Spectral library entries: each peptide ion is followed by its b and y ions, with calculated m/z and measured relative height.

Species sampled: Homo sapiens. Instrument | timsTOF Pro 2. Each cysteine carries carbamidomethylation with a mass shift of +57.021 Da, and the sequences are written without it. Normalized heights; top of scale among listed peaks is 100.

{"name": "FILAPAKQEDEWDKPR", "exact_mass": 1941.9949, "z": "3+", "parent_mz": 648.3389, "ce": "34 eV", "mz_values": [749.8679,400.2667,701.3729,830.4155,415.7114,374.2438,371.2365,785.3864,473.2249,1202.5437,601.7755,665.8229,1401.6757,701.3415,261.1598,272.1717,841.9285,1074.4851,1330.6385,945.4424,613.3708], "intensity_values": [100,97,95,92,82,64,57,57,55,49,43,41,36,30,29,27,26,24,15,14,10], "annotation": ["y12^2+","y3","y5","y6","y6^2+","b3","b7^2+","y13^2+","y7^2+","y9","y9^2+","y10^2+","y11","y11^2+","b2","y2","y14^2+","y8","y10","y7","b6"]}

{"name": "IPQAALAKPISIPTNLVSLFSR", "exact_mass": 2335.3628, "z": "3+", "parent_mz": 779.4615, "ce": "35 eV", "mz_values": [964.5826,814.9904,708.4039,567.3193,793.4930,1203.7460,665.3981,1133.6313,339.2027,935.5309,1543.8843,836.4932,522.3035,821.4880,602.3766,1063.6202,1333.7474,872.0118,609.3355,772.4457,468.2691,1090.6619], "intensity_values": [100,61,58,55,53,53,49,47,39,39,31,30,29,29,26,26,25,22,16,16,13,11], "annotation": ["b19^2+","b16^2+","y6","y10^2+","b8","b12","b7","y10","b3","y8","y14","y15^2+","y4","y7","b12^2+","y20^2+","y12","y16^2+","y5","y14^2+","y8^2+","b11"]}

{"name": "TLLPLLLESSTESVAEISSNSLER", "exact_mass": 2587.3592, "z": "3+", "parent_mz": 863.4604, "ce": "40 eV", "mz_values": [1105.5483,792.3846,651.4440,328.2231,1204.6168,1034.5112,618.3206,764.5280,705.3526,905.4687,1131.0790], "intensity_values": [100,84,82,74,74,59,38,38,20,16,16], "annotation": ["y10","y7","b6","b3","y11","y9","y5","b7","y6","y8","y21^2+"]}

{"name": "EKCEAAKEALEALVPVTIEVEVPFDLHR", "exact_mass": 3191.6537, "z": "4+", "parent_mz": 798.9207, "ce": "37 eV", "mz_values": [540.2889,618.2552,565.7792,442.2429,722.3610,1111.5895,771.8953,727.8856,418.1755,784.4100,392.7086,1012.5211,665.8190,1240.6321], "intensity_values": [100,89,88,87,67,67,65,54,53,53,52,35,33,15], "annotation": ["y4","b5","b10^2+","y7^2+","b13^2+","y9","b14^2+","y12^2+","b3","y6","y6^2+","y8","b12^2+","y10"]}

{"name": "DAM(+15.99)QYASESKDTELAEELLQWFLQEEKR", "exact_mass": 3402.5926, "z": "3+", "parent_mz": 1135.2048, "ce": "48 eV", "mz_values": [688.8697,696.2657,957.8991,1390.1929,1246.6370,1354.6743,1301.5863,949.5101,689.3577,568.2984,1135.5895,625.2286,1472.5846,632.3276,1263.6481,432.2565,802.4418,1203.1210,1486.6790], "intensity_values": [100,83,55,51,46,44,41,40,39,38,35,31,30,27,24,22,20,10,10], "annotation": ["y10^2+","b6","b17^2+","y23^2+","y20^2+","y22^2+","b22^2+","y7","y5","y8^2+","y8","b5","b13","y9^2+","y9","y3","y6","y19^2+","b25^2+"]}

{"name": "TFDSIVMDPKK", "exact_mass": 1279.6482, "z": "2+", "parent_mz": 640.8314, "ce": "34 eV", "mz_values": [717.3964,451.1823,372.2605,1032.5394,487.2875,249.1234,830.4804,364.1503,917.5125,564.2664,1179.6078,618.3279,909.4022], "intensity_values": [100,73,72,61,60,56,52,44,43,25,23,21,21], "annotation": ["y6","b4","y3","y9","y4","b2","y7","b3","y8","b5","y10","y5","b8"]}

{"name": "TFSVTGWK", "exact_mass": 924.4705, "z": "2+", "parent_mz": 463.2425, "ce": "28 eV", "mz_values": [677.3617,590.3297,336.1554,249.1234,491.2613,390.2136,824.4301,333.1921], "intensity_values": [100,84,72,69,67,43,42,29], "annotation": ["y6","y5","b3","b2","y4","y3","y7","y2"]}

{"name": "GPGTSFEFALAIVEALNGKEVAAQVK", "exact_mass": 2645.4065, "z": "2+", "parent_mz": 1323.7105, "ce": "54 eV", "mz_values": [1043.5844,1356.7482,516.3140,1007.4833,929.5414,1419.7155,1639.9377,894.3992,1191.6045,1227.7056,1455.8165], "intensity_values": [100,30,24,23,22,11,11,10,10,10,10], "annotation": ["y10","y13","y5","b10","y9","b14","y16","b9","b12","y12","y14"]}